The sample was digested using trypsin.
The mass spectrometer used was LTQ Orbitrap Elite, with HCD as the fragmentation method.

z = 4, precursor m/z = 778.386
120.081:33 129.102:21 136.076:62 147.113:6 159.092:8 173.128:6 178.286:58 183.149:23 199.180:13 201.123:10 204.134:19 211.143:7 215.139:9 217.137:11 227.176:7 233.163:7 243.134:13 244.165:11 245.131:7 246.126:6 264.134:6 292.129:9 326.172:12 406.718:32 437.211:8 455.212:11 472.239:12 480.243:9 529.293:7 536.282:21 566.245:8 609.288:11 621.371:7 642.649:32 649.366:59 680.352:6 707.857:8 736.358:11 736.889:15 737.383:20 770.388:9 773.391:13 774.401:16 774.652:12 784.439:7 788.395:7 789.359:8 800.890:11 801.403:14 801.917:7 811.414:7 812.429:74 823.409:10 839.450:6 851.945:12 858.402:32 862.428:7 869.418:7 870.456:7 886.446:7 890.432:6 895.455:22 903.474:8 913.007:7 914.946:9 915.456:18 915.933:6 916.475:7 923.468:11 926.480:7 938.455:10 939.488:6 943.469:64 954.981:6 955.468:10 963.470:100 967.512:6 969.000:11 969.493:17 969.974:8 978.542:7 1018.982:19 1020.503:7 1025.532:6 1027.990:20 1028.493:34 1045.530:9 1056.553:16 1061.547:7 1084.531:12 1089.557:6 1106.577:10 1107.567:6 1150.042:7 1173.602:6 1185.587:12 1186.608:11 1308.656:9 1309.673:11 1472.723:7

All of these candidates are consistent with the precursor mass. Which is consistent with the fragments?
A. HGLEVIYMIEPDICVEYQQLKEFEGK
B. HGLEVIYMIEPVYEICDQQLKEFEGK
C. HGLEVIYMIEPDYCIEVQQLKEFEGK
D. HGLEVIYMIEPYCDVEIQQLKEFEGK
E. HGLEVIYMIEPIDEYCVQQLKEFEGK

Answer: E
Matched b and y ions per candidate: 23 for A, 22 for B, 22 for C, 22 for D and 25 for E.

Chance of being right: 0.99
Annotation: 963.470 [y16 2+]; 812.429 [b7]; 943.469 [b8]; 136.076 [immonium Y]; 649.366 [b6]; 1028.493 [y17 2+ isotope]; 120.081 [immonium F]; 642.649 [y16 3+]; 858.402 [y14 2+]; 406.718 [b7 2+]; 183.149 [internal PI-CO]; 129.102 [y1-H2O]; 536.282 [b5]; 1027.990 [y17 2+]; 737.383 [y6]; 1018.982 [y17-H2O 2+]; 204.134 [y2]; 1056.553 [b9]; 243.134 [internal LE]; 1084.531 [y18 2+]; 326.172 [internal PID]; 472.239 [b8 2+]; 1185.587 [b10]; 217.137 [internal MI-CO]; 609.288 [y5]; 800.890 [y13 2+]; 455.212 [internal EPID]; 736.358 [y12 2+]; 1106.577 [y9]; 215.139 [internal LE-CO]; 480.243 [y4]; 1308.656 [y11]; 914.946 [y15 2+]; 437.211 [b4]; 621.371 [a6]; 784.439 [a7]; 1150.042 [y19 2+]; 245.131 [internal MI]; 211.143 [internal PI]; 147.113 [y1]; 1089.557 [y9-NH3]